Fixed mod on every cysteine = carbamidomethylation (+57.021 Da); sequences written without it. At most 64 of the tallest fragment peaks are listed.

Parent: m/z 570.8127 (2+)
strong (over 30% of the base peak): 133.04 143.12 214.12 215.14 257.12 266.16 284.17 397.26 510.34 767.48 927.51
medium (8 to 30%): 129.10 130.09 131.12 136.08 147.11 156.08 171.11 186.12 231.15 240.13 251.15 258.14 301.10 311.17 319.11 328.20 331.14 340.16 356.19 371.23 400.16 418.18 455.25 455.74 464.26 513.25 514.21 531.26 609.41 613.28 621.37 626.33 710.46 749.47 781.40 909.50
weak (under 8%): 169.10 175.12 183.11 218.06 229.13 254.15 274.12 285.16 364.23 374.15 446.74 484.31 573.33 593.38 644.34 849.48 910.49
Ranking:
1) (+43.01)-GLCGTVLIHK (confidence 0.99)
Formula: C49H85N15O14S
Calculated mass: 1139.6121 Da
Precursor mass error: -1.1 ppm
Matched intensity: 66%
Neutral mass: 1139.611 Da
Stretches of unproven order: G1-L2
Peak identities:
ion	m/z
y1-H2O	129.10
y1-NH3	130.09
C(cam) immonium	133.04
y1	147.11
a2	186.12
b2	214.12
internal CG	218.06
internal GTV-H2O	240.13
internal IH	251.15
internal GTV	258.14
y2-H2O	266.16
internal LC	274.12
y2	284.17
internal CGT-H2O	301.10
internal CGT	319.11
internal LCG	331.14
internal LIH	364.23
internal GTVL	371.23
b3	374.15
y3	397.26
internal CGTV	418.18
y8-H2O^2	455.25
y8-NH3^2	455.74
y8^2	464.26
y4	510.34
b5-H2O	514.21
y5	609.41
b6-H2O	613.28
y6	710.46
y7-H2O	749.47
y7	767.48
y8-H2O	909.50
y8-NH3	910.49
y8	927.51

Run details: The sample comes from Homo sapiens. Sample conditions: clinical group: histologically normal; time: adult; material: CD4+ T cells; extract: basic reversed-phase peptide fractionation; method: basic reversed-phase fractionation, LTQ Orbitrap Elite; fraction: 24. Peptides were produced with trypsin as the protease. Peptide fragmentation: HCD.